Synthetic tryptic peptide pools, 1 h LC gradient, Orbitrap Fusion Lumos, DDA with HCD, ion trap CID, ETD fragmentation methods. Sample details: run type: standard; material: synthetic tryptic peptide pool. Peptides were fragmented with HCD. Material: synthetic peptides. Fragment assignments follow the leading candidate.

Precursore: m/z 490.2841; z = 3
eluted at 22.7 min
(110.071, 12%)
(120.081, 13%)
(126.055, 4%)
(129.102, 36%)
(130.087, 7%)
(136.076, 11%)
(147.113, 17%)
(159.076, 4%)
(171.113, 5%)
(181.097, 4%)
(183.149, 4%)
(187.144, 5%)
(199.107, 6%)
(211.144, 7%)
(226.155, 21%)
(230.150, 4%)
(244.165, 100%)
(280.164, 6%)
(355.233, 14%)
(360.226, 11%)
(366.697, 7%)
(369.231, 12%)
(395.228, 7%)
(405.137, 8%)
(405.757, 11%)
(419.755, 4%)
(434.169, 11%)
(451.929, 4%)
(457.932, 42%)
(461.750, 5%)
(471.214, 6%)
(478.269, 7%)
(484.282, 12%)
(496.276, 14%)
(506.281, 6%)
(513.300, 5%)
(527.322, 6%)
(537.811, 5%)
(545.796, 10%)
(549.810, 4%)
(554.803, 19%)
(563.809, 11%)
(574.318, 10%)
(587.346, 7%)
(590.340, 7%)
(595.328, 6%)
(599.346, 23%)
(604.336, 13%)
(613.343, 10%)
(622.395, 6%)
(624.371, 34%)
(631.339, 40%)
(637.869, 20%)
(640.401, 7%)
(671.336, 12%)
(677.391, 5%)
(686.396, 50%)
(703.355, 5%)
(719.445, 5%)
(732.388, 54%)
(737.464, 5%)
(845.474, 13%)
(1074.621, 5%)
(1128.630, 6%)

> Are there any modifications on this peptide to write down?
Nope.

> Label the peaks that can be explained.
129.102: y1-H2O
130.087: y1-NH3
147.113: y1
159.076: internal TG
171.113: internal PT-CO
181.097: internal PT-H2O
199.107: internal PT
226.155: y2-H2O
230.150: internal TK
244.165: y2
360.226: b7-H2O++
366.697: y8++
369.231: b7++
395.228: b4
419.755: b8++
457.932: y14+++
478.269: b5-H2O
484.282: parent-H2O+++
496.276: b5
527.322: internal PTVTK
537.811: y11++
554.803: b12-H2O++
563.809: b12++
574.318: y6
587.346: y12++
604.336: b13-H2O++
613.343: b13++
624.371: b6
631.339: y7
637.869: y13++
640.401: internal PTVTKI
677.391: y14-H2O++
686.396: y14++
719.445: b7-H2O
732.388: y8
845.474: y9
1074.621: y11

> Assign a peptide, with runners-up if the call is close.
PPTVTKITGGSSVPK
Probability: 99%